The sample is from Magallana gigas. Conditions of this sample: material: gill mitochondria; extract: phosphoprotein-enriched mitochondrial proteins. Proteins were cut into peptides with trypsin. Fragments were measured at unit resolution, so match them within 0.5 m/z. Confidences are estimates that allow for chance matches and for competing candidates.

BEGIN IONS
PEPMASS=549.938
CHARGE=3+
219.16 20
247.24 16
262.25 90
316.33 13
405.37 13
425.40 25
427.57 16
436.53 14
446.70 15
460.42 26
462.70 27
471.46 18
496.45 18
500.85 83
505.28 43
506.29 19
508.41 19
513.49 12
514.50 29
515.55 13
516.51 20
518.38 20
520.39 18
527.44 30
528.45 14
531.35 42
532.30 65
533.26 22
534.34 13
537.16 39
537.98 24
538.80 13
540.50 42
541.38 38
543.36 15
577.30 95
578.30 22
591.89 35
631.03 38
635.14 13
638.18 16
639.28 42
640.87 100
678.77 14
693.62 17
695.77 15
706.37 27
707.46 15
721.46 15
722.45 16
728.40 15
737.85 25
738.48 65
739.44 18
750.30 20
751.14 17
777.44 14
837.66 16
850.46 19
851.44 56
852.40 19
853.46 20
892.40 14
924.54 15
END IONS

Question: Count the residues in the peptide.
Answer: The peptide is 15 residues long.

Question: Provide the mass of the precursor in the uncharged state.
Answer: 1646.792 Da, the result of (m/z minus 1.00728) times 3.

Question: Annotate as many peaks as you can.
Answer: y3 +VMR (405.37) | y4 +D (520.39) | y5 +G (577.30) | y6 +E (706.37) | y7 +A (777.44) | y8 +D (892.40) | y8²⁺ (446.70) | y9²⁺ +V (496.45) | y13²⁺ (695.77) | b8²⁺ (436.53) | b6-H2O (639.28) | y5 iso1 (578.30) | y6 iso1 (707.46)

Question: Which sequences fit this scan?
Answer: EQGKTLVDAEGDVMR
Probability correct: 99%
Close rivals: n/a